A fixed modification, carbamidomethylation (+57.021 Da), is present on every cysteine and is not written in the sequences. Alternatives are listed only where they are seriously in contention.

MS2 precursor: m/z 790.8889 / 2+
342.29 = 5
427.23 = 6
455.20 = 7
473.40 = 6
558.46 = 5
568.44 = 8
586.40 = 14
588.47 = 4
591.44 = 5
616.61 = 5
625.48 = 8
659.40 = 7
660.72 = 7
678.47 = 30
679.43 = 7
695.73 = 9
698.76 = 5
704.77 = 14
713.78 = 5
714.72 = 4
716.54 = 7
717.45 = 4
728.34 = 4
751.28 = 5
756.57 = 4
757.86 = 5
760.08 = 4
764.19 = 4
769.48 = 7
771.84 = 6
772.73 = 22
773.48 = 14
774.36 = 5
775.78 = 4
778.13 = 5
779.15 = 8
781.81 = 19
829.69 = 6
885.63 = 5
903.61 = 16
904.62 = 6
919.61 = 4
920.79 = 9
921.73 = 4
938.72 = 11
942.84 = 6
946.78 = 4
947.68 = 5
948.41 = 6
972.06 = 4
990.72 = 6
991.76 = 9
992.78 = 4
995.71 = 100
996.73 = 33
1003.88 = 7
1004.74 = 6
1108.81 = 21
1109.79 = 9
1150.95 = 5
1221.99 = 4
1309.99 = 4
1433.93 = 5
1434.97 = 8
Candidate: EDDLIGFLSTDDIK 0.99
Modifications: none; Calculated mass: 1579.7617 Da; Intensity explained: 55%; Backbone bonds with an ion: 6 of 13; Residues the ladder does not order: E1-D3, F7-L8, T10-K14
Peak identities:
m/z 591.44: y(5)+
m/z 678.47: y(6)+
m/z 938.72: y(8)+
m/z 995.71: y(9)+
m/z 1108.81: y(10)+
m/z 1221.99: y(11)+
m/z 586.40: b(5)+
m/z 903.61: b(8)+
m/z 990.72: b(9)+
m/z 1433.93: y(13)-H2O+
m/z 342.29: b(3)-H2O+
m/z 568.44: b(5)-H2O+
m/z 625.48: b(6)-H2O+
m/z 885.63: b(8)-H2O+
m/z 558.46: a(5)+
m/z 1434.97: b(13)+ or y(13)-NH3+
m/z 781.81: precursor-H2O++
m/z 679.43: y(6)+ iso1
m/z 904.62: b(8)+ iso1
m/z 996.73: y(9)+ iso1
m/z 1109.79: y(10)+ iso1

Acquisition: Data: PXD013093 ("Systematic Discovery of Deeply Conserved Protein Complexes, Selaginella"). Sampled organism(s): Selaginella moellendorffii. Experimental condition: run type: fraction series; material: green tissue; extract: native protein extract, size exclusion chromatography; fraction: SEC fraction 30. Peptides were produced with trypsin as the protease. Data were collected on Orbitrap Fusion Lumos. Expect fragment mass errors of up to 0.5 m/z.